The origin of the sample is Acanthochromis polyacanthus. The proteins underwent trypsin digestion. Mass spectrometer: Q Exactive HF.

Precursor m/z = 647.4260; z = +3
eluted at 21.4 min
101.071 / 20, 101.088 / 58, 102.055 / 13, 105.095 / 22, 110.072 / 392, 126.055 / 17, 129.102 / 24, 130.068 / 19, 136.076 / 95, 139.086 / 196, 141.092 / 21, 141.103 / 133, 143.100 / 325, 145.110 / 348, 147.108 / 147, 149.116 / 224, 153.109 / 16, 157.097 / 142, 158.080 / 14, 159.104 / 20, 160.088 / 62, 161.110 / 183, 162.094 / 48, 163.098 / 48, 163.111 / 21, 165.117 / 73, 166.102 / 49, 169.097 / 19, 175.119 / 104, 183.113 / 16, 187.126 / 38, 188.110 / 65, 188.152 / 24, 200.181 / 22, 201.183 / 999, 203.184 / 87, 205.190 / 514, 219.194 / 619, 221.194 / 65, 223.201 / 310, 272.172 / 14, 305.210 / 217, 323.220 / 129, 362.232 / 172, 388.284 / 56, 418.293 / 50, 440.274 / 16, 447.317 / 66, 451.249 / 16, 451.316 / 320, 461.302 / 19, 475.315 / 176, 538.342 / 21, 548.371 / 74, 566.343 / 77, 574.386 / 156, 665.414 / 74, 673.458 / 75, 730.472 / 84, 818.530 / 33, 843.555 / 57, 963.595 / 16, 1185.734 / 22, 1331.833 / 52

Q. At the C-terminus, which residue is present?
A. Lysine, symbol K.

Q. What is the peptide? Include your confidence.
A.
#1 [+304.2054]-GIVVGIK[+304.2054]VDK[+304.2054]	very high

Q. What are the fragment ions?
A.
whole tag	305.210
b1	362.232
a2	447.317
y1	451.316
b2	475.315
y2	566.343
b3	574.386
y3	665.414
b5	730.472
b6	843.555

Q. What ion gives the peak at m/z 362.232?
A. The peak at m/z 362.232 is b1: the first residue (G), charge 1+.

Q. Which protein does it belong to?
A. Fructose-bisphosphate aldolase (A0A3Q1ERN4), residues 102 to 111.

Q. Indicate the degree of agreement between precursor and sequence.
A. By calculation the m/z is 647.4272, which means an error of -1.9 ppm.

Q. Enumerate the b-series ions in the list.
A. b1, b2, b3, b5 and b6.